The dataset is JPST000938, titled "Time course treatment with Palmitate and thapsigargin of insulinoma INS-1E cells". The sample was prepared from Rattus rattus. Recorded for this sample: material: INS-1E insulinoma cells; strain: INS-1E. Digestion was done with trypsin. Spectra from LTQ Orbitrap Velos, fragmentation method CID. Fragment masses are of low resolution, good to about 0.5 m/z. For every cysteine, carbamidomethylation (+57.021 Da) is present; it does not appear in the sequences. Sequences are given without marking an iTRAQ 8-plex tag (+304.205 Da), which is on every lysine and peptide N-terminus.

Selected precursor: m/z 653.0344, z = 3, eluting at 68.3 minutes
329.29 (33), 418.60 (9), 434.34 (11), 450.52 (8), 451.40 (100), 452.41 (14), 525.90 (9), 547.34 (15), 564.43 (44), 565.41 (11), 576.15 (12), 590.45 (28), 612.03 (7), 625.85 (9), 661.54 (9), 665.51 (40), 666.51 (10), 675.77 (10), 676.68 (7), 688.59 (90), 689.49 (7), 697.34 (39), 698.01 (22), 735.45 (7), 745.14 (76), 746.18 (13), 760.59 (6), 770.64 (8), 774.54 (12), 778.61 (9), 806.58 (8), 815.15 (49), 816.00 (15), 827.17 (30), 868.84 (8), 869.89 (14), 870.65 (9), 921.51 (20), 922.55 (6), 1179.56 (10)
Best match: EINLM[+15.9949]EELTLK (prob. 0.90)
Mods: oxidation on M5
Elemental formula: C72[13C]14H149N19[15N]2O27S
Explained intensity: 66%
Bond coverage: 10 of 10
From protein: Probable ATP-dependent RNA helicase DDX6 (Ddx6, D3ZD73)
Order taken from the database: none
Annotated peaks:
mz,ion
451.40,y1
564.43,y2
665.51,y3
778.61,y4
434.34,b1
547.34,b2
661.54,b3
774.54,b4
921.51,b5
525.90,b6(2+)
1179.56,b7
590.45,b7(2+)
697.34,b9(2+)
760.59,y4-H2O
688.59,b9-H2O(2+)
745.14,b10-H2O(2+)
452.41,y1 iso1
565.41,y2 iso1
666.51,y3 iso1
922.55,b5 iso1